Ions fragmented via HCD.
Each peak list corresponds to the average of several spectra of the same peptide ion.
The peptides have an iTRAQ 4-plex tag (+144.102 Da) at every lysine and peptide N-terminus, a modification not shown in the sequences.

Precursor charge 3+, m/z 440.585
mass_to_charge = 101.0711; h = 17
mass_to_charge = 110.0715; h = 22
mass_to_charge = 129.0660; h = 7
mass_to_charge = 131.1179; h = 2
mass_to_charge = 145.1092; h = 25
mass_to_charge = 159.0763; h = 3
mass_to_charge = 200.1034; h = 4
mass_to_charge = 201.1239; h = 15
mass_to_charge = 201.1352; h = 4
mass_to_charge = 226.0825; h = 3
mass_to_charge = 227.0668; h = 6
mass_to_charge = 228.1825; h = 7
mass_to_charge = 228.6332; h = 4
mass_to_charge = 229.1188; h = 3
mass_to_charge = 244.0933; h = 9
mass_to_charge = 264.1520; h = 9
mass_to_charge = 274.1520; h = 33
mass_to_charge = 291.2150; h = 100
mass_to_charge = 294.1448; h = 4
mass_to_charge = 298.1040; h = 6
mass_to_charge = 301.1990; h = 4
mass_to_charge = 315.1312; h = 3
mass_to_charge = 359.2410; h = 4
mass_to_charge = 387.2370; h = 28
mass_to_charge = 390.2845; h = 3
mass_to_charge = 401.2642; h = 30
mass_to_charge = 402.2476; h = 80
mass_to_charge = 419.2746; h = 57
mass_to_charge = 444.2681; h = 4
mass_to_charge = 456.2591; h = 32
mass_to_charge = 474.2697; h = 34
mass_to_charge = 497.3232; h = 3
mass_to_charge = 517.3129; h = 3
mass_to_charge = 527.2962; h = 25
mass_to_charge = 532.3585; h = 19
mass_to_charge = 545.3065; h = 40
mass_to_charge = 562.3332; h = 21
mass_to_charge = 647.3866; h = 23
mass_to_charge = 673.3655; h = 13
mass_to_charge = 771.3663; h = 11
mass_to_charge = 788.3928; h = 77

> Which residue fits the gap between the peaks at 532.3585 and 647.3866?
The gap amounts to 115.0281; the matching residue is aspartate (D) at residue mass 115.0269.

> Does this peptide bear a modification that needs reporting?
None.

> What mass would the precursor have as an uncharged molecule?
1318.733 Da, i.e. (m/z − 1.00728) × 3.

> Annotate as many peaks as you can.
291.2150: y1, 419.2746: y2, 532.3585: y3, 647.3866: y4, 274.1520: b1, 387.2370: b2, 474.2697: b3, 545.3065: b4, 673.3655: b5, 788.3928: b6, 401.2642: y2-H2O, 402.2476: y2-NH3, 456.2591: b3-H2O, 527.2962: b4-H2O, 771.3663: b6-NH3, 359.2410: a2, 517.3129: a4, 159.0763: int(SA), 200.1034: int(AQ), 201.1239: int(IS), 229.1188: int(DL), 244.0933: int(QD), 315.1312: int(AQD), 101.0711: immonium Q, 145.1092: intact tag

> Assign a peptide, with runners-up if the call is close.
EISAQDLQK
Confidence: 0.99

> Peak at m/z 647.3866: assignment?
m/z 647.3866 is identified as y4, representing the last 4 residues (DLQK), charge 1+.